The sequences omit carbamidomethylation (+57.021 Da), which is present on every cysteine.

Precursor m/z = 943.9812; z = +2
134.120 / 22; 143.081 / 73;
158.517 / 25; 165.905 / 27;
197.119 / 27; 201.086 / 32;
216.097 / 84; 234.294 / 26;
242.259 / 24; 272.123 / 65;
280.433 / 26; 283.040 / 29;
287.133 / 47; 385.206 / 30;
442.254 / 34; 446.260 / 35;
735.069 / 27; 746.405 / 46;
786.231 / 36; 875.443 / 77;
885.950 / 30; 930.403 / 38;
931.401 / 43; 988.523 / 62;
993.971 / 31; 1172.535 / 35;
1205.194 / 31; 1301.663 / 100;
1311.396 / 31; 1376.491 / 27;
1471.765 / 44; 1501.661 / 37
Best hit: SQAEGLGQQLETQAEGIK (prob. 0.90)
Formula: C78H131N23O31
Precursor mass error: +5.1 ppm
Intensity explained: 38%
Protein: Apolipoprotein Eb (apoeb, A0A2R2UKZ3)
Neutral mass: 1885.948 Da
Assigned peaks:
m/z 216.097: b2
m/z 287.133: b3
m/z 446.260: y4
m/z 746.405: y7
m/z 875.443: y8
m/z 988.523: y9
m/z 1301.663: y12
m/z 1471.765: y14

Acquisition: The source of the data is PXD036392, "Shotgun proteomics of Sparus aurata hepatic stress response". Sample species: Sparus aurata. Sample details: material: liver; trial: net handling; time: 45 days. Protease for the digest: trypsin. The experiment used Q Exactive as its mass spectrometer.